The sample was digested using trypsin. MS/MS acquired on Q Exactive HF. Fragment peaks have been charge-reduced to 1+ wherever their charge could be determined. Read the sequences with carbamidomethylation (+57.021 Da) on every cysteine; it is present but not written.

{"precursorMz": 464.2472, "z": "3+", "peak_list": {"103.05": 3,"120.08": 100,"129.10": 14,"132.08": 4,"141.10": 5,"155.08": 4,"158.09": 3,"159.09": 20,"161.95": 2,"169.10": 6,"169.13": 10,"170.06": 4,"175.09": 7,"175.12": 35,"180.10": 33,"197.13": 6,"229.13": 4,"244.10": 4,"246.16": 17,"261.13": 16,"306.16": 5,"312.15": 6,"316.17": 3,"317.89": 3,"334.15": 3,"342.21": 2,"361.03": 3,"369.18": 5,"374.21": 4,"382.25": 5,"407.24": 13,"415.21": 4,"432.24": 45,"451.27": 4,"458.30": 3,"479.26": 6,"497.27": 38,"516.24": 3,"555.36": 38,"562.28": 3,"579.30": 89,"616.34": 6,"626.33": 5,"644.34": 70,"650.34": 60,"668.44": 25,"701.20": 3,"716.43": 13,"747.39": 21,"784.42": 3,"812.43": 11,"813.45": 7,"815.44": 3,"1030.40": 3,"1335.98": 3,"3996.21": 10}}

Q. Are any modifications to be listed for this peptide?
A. Modifications to report: none.

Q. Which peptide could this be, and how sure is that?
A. KGPVDFPAFWAR
Chance of being right: 0.99

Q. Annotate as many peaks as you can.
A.
mz,ion
120.08,immonium F
155.08,int. GP
158.09,y1-NH3
159.09,immonium W
169.10,b2-NH3
169.13,int. PV-CO
175.12,y1
197.13,int. PV
229.13,y2-NH3
246.16,y2
306.16,int. FW-CO
312.15,int. PVD
316.17,int. FPA
334.15,int. FW
369.18,int. GPVD
382.25,b4
415.21,y3-NH3
432.24,y3
479.26,b5-H2O
497.27,b5
562.28,y4-NH3
579.30,y4
626.33,b6-H2O
644.34,b6
650.34,y5
747.39,y6
812.43,b8